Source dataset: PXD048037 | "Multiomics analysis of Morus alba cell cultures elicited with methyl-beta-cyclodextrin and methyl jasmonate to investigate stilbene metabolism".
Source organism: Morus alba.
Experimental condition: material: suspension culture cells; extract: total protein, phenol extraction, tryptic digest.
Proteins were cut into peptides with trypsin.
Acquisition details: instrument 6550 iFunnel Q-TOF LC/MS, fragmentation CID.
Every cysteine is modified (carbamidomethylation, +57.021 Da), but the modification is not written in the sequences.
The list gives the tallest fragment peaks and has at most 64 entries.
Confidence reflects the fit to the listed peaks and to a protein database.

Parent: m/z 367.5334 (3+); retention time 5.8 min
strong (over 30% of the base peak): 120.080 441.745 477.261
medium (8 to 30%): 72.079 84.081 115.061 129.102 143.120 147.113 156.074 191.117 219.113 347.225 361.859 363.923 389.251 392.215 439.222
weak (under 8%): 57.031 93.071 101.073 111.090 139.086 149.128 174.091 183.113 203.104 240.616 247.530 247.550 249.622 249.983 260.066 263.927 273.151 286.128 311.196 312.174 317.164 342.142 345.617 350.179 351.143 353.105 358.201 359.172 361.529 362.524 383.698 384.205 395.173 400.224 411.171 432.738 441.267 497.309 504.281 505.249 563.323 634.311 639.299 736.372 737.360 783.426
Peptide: FAVQEHNKK
ID confidence: 95%
Modifications: none; Formula: C49H77N15O14; Calculated monoisotopic mass: 1099.5774 Da; Precursor error: +0.8 ppm; Intensity explained: 59%; Protein: Cysteine proteinase inhibitor (L484_024003, W9RNY7); Position in protein: 60-68; Order not shown by the fragments: Q4-H6, N7-K8
Peak identities: 147.113 y1; 389.251 y3; 783.426 y6; 392.215 y6^2+; 441.745 y7^2+; 477.261 y8^2+; 219.113 b2; 129.102 y1-H2O; 383.698 y6-NH3^2+; 432.738 y7-H2O^2+; 191.117 a2; 361.529 precursor-H2O^3+; 361.859 precursor-NH3^3+; 72.079 imm. V; 84.081 imm. K-NH3; 120.080 imm. F